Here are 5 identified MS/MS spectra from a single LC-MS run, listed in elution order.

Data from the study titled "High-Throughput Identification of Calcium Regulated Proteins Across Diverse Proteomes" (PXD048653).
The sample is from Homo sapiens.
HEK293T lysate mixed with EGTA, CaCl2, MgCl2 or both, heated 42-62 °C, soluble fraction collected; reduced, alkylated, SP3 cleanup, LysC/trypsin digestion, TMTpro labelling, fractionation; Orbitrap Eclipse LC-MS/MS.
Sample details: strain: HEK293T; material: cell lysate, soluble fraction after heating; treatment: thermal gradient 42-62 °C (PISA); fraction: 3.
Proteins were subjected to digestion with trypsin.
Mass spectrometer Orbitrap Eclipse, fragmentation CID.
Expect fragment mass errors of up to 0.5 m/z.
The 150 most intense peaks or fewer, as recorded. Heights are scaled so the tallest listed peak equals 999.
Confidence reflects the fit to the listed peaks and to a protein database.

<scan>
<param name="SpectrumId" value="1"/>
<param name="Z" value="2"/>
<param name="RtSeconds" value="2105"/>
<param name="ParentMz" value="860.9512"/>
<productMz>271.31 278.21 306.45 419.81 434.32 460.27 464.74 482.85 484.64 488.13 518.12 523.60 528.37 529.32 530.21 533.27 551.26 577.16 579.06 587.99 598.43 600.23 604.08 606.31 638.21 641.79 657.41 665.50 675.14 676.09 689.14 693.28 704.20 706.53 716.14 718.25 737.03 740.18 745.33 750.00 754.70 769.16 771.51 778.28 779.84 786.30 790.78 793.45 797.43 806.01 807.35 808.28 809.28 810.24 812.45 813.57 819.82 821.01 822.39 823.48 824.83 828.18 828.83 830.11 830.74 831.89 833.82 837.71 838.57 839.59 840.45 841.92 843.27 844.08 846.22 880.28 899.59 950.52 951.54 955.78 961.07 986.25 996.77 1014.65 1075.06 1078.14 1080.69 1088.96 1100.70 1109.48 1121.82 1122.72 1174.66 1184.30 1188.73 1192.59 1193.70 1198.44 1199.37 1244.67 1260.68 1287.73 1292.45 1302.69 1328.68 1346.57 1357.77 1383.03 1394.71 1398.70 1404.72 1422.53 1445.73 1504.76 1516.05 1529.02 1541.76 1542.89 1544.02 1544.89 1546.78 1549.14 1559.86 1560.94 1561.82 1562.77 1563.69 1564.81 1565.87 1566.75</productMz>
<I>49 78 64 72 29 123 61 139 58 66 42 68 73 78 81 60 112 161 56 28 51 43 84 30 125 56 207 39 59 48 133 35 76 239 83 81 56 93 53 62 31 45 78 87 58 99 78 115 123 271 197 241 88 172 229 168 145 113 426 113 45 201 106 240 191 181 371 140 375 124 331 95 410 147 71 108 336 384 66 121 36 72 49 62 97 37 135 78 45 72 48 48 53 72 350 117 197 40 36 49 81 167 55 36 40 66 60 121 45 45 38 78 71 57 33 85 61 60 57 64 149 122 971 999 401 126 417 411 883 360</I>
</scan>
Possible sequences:
1) [+304.2071]-EVC[+57.0215]EQNQQLLR, strong
Modified residues: a TMTpro tag on the N-terminus and carbamidomethylation on C3
Elemental formula: C65[13C]7H122N20[15N]2O24S
Monoisotopic mass: 1719.8899 Da
Bonds covered: 7 of 10
From protein: Chromosome-associated kinesin KIF4A (KIF4A, O95239)
Explained peaks: y2-NH3 (271.31) | b1 (434.32) | y4 (529.32) | y5 (657.41) | a3 (665.50) | y6 (771.51) | b4 (822.39) | b4 iso1 (823.48) | y7 (899.59) | b5 (950.52) | b5 iso1 (951.54) | b7-H2O (1174.66) | y9 (1188.73) | b7 (1192.59) | y10 (1287.73) | b8-H2O (1302.69) | b10 (1546.78)

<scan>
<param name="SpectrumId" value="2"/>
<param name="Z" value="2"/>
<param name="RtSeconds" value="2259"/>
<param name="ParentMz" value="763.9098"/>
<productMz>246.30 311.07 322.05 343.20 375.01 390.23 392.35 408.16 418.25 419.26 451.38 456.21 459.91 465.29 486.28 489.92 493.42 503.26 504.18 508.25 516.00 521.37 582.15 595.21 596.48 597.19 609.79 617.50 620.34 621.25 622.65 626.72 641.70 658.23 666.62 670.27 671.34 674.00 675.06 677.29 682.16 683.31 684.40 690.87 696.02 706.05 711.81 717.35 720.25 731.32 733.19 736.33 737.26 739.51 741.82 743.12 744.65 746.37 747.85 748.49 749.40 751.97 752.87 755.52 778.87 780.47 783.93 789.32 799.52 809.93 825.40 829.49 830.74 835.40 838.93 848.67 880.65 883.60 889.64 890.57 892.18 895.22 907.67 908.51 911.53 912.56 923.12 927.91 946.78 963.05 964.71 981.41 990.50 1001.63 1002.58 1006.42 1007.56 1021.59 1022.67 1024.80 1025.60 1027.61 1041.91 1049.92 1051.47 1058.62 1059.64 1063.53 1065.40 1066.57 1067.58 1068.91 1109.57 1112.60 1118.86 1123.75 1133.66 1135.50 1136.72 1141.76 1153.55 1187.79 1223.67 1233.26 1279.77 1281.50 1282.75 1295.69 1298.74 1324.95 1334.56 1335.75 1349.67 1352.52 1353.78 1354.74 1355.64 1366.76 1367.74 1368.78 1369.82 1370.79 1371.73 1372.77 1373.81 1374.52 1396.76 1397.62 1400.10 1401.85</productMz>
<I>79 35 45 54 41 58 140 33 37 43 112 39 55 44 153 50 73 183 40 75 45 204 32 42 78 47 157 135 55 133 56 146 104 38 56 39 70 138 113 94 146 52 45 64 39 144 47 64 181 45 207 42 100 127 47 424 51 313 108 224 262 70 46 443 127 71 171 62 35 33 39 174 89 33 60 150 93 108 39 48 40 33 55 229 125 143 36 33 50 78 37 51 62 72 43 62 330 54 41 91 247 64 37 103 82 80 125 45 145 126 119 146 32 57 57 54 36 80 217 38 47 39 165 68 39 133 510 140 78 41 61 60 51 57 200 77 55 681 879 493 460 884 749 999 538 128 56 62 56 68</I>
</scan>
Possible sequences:
1) [+304.2071]-SEVQYIQEAR, strong
Modified residues: a TMTpro tag on the N-terminus
Elemental formula: C60[13C]7H108N16[15N]2O22
Monoisotopic mass: 1525.8061 Da
Bonds covered: 7 of 9
From protein: Tuftelin (TUFT1, Q9NNX1)
Explained peaks: y2 (246.30) | b1 (392.35) | y4-NH3 (486.28) | a2 (493.42) | y4 or b2-H2O (503.26) | b2 (521.37) | b3 (620.34) | b4 (748.49) | b5 (911.53) | b6-NH3 (1007.56) | b6 (1024.80) | y9 (1135.50)

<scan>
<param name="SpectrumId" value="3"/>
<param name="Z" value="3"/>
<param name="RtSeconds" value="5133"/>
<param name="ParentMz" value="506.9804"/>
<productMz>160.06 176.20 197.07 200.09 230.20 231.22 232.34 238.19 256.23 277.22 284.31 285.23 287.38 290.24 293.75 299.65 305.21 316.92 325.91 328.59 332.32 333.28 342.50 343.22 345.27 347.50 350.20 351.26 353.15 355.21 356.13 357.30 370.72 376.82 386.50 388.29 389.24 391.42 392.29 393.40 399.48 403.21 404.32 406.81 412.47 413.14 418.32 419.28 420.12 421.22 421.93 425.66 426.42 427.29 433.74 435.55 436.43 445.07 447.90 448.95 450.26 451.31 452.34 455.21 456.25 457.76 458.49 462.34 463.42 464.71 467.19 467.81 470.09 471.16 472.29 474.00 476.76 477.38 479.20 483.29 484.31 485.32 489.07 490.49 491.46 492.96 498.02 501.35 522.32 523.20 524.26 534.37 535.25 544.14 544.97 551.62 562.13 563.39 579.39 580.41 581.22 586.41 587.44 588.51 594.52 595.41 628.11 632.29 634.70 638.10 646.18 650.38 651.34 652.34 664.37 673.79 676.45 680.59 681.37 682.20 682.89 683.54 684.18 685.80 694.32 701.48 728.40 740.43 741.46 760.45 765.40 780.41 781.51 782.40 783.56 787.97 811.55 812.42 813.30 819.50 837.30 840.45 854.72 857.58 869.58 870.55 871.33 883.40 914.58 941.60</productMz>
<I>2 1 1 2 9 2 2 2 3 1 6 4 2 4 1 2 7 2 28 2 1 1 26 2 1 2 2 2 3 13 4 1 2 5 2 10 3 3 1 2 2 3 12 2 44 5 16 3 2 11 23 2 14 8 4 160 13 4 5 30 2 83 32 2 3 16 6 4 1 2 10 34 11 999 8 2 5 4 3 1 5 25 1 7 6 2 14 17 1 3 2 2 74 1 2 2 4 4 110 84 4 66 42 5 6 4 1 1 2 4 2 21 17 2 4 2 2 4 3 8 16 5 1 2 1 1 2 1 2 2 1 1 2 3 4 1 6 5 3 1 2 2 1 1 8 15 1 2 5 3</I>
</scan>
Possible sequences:
1) [+304.2071]-IPAPWAAGK[+304.2071], strong
Modified residues: a TMTpro tag on the N-terminus and a TMTpro tag on K9
Elemental formula: C60[13C]14H117N13[15N]4O16
Monoisotopic mass: 1517.9215 Da
Bonds covered: 5 of 8
From protein: Probable E3 ubiquitin-protein ligase HECTD4 (HECTD4, Q9Y4D8)
Explained peaks: y4^2+ (325.91) | b4^2+ (342.50) | b5^2+ (435.55) | y1 (451.31) | y1 iso1 (452.34) | b6^2+ (471.16) | y3 (579.39) | b3 (586.41) | y4 (650.38)

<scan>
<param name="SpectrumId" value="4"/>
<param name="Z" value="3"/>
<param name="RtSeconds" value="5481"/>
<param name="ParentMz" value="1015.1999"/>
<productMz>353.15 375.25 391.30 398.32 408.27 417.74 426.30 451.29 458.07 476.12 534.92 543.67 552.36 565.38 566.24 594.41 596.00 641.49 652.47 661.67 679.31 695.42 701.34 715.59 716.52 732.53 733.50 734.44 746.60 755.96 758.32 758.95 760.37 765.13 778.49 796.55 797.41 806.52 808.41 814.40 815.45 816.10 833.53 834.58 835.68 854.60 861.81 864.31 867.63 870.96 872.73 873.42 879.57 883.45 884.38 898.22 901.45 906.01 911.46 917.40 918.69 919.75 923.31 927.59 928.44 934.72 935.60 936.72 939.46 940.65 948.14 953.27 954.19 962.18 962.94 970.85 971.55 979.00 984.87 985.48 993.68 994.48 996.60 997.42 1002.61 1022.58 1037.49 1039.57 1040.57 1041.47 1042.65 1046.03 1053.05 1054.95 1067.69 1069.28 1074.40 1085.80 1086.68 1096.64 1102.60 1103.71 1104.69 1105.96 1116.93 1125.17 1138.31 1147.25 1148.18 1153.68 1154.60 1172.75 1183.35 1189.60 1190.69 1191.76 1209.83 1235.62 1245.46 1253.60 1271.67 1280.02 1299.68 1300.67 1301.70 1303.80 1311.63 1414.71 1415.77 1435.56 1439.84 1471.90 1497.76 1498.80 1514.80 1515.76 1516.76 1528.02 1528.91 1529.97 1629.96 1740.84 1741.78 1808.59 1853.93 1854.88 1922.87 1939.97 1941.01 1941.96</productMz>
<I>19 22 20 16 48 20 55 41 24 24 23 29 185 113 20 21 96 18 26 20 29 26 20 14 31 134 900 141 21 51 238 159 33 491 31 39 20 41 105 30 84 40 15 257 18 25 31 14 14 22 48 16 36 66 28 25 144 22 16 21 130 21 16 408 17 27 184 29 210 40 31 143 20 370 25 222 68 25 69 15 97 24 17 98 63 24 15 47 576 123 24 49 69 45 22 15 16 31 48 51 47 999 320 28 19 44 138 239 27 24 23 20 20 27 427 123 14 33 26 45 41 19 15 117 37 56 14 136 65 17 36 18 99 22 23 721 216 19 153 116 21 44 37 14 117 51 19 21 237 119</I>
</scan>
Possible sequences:
1) [+304.2071]-SSSLEMTPYNTPQLSPATTPANK[+304.2071], very strong
Modified residues: a TMTpro tag on the N-terminus and a TMTpro tag on K23
Elemental formula: C120[13C]14H217N29[15N]4O44S
Monoisotopic mass: 3042.5829 Da
Bonds covered: 14 of 22
From protein: GTPase-activating protein and VPS9 domain-containing protein 1 (GAPVD1, Q14C86)
Explained peaks: y8^2+ (552.36) | y2 (565.38) | y9^2+ (596.00) | y4 (733.50) | y4 iso1 (734.44) | b11^2+ (758.32) | y12^2+ (765.13) | b5 (808.41) | y13^2+ (815.45) | y5 (834.58) | y5 iso1 (835.68) | b13^2+ (870.96) | y14^2+ (872.73) | b14-H2O^2+ (918.69) | b14^2+ (927.59) | y6 (935.60) | y6 iso1 (936.72) | b6 (939.46) | b6 iso1 (940.65) | b15-H2O^2+ (962.18) | b15^2+ (970.85) | y16-H2O^2+ (993.68) | y16^2+ (1002.61) | b7-H2O (1022.58) | b7 (1040.57) | b7 iso1 (1041.47) | y17^2+ (1053.05) | y8-NH3 (1086.68) | y8 (1103.71) | y8 iso1 (1104.69) | b19-H2O^2+ (1147.25) | y19^2+ (1183.35) | y9 (1190.69) | y9 iso1 (1191.76) | b9 (1300.67) | b9 iso1 (1301.70) | y10 (1303.80) | b10 (1414.71) | b10 iso1 (1415.77) | b11-H2O (1497.76) | b11-H2O iso1 (1498.80) | b11 (1515.76) | b11 iso1 (1516.76) | y12 (1528.91) | y12 iso1 (1529.97) | y13 (1629.96) | b13 (1740.84) | b13 iso1 (1741.78) | b14 (1853.93) | b14 iso1 (1854.88) | b15 (1941.01) | b15 iso1 (1941.96)

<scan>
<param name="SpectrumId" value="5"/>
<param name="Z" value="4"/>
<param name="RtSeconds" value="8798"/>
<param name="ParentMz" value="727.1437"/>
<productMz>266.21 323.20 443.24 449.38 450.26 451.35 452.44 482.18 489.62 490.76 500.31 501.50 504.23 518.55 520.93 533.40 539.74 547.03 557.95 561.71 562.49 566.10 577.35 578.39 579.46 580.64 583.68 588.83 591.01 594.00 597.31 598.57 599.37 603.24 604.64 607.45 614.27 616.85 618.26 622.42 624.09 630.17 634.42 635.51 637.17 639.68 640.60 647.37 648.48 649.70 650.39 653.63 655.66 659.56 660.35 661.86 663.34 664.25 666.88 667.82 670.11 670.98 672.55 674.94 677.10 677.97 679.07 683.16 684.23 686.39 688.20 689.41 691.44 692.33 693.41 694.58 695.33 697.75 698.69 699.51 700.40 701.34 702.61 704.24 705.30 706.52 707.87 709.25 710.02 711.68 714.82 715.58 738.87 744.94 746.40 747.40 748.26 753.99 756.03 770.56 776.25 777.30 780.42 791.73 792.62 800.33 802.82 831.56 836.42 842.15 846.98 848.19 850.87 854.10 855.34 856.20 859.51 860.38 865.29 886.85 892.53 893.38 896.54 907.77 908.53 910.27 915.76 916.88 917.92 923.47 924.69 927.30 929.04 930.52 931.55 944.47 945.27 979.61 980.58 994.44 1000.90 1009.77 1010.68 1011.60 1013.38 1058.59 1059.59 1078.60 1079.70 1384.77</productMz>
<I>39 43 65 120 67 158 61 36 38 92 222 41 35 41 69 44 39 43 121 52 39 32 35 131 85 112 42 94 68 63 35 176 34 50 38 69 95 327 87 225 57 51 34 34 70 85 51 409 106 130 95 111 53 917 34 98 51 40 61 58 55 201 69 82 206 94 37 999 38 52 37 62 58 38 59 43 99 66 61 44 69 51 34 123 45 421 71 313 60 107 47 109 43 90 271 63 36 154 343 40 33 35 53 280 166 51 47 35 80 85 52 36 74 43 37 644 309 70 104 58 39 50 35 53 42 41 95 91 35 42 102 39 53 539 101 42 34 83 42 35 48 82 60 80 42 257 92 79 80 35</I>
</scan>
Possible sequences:
1) [+304.2071]-GRPGPETDLLAVAEHQALVFGGGPGR, very strong
Modified residues: a TMTpro tag on the N-terminus
Elemental formula: C122[13C]7H206N36[15N]2O38
Monoisotopic mass: 2904.5531 Da
Bonds covered: 14 of 25
From protein: BLOC-1-related complex subunit 6 (BORCS6, Q96GS4)
Explained peaks: y5 (443.24) | y6 (500.31) | y6 iso1 (501.50) | b8^2+ (557.95) | b9^2+ (614.27) | b15^3+ (616.85) | y7 (647.37) | y7 iso1 (648.48) | b16^3+ (659.56) | b10^2+ (670.98) | b17^3+ (683.16) | b11^2+ (706.52) | y8 (746.40) | y8 iso1 (747.40) | b19^3+ (753.99) | b12^2+ (756.03) | b13^2+ (791.73) | b14^2+ (856.20) | y9 (859.51) | y9 iso1 (860.38) | y18^2+ (896.54) | b15-H2O^2+ (915.76) | b15^2+ (924.69) | y10 (930.52) | y10 iso1 (931.55) | b16-H2O^2+ (979.61) | y11 (1058.59) | y11 iso1 (1059.59)